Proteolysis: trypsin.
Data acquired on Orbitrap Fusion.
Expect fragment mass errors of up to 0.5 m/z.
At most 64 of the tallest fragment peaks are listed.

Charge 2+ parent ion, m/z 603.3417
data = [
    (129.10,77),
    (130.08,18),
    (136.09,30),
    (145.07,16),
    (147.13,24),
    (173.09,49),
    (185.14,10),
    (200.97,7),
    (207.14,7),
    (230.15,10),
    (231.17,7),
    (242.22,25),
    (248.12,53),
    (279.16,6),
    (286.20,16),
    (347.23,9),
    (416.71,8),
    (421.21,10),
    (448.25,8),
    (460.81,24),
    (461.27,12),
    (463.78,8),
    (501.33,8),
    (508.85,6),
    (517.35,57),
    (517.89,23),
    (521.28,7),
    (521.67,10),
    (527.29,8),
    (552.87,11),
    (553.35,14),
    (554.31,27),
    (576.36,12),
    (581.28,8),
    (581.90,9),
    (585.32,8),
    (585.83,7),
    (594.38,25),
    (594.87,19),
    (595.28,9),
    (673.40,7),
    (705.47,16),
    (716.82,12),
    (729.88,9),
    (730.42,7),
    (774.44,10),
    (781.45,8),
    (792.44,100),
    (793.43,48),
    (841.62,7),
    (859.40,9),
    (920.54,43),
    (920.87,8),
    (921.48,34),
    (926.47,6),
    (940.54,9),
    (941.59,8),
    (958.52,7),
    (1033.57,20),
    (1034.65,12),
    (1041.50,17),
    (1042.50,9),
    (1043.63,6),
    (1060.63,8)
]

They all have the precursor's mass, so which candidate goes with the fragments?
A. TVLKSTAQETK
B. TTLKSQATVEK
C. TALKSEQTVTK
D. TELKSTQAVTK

Choice C (TALKSEQTVTK). Matching the b and y ions to the spectrum gives 6 for A, 4 for B, 17 for C and 7 for D.

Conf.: 99%
Peak identities: 129.10 -> y1-H2O, 145.07 -> a2, 147.13 -> y1, 173.09 -> b2, 230.15 -> y2-H2O, 248.12 -> y2, 286.20 -> b3, 347.23 -> y3, 448.25 -> y4, 460.81 -> y8++, 501.33 -> b5, 517.35 -> y9++, 552.87 -> y10++, 576.36 -> y5, 594.38 -> p-H2O++, 705.47 -> y6, 730.42 -> a7, 774.44 -> y7-H2O, 792.44 -> y7, 793.43 -> y7 isotope, 859.40 -> b8, 920.54 -> y8, 940.54 -> b9-H2O, 958.52 -> b9, 1033.57 -> y9, 1034.65 -> y9 isotope, 1041.50 -> b10-H2O, 1042.50 -> b10-H2O isotope